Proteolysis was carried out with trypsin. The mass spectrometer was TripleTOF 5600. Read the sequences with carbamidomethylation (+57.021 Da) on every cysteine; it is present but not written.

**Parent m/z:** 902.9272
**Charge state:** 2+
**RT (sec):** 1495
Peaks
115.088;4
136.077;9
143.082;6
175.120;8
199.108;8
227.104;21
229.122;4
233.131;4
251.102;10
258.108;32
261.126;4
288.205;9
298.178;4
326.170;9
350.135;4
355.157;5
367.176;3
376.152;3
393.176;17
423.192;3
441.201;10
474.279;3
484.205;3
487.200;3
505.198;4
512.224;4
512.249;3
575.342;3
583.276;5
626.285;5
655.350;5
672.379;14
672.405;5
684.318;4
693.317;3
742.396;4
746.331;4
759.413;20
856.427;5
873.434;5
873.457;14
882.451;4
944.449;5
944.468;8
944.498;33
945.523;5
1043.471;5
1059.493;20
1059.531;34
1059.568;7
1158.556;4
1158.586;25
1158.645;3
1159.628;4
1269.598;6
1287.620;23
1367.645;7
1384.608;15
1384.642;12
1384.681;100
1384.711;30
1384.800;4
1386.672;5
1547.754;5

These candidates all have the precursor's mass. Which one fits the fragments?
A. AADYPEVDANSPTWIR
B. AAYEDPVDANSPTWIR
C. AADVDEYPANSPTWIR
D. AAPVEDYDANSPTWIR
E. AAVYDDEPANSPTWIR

A, that is, AADYPEVDANSPTWIR. The matched b and y ions number 15 for A, 11 for B, 10 for C, 11 for D and 8 for E.

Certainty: confident, 99%
Marked peaks:
- 115.088: a2
- 136.077: imm. Y
- 143.082: b2
- 175.120: y1
- 199.108: int(PT)
- 227.104: int(PE)
- 258.108: b3
- 288.205: y2
- 326.170: int(PEV)
- 350.135: int(ADY)
- 376.152: int(DYP)
- 441.201: int(PEVD)
- 474.279: y3
- 655.350: y5-NH3
- 672.379: y5
- 742.396: y6-NH3
- 746.331: b7
- 759.413: y6
- 856.427: y7-NH3
- 873.457: y7
- 944.498: y8
- 1059.531: y9
- 1158.586: y10
- 1269.598: y11-H2O
- 1287.620: y11
- 1367.645: y12-NH3
- 1384.681: y12
- 1547.754: y13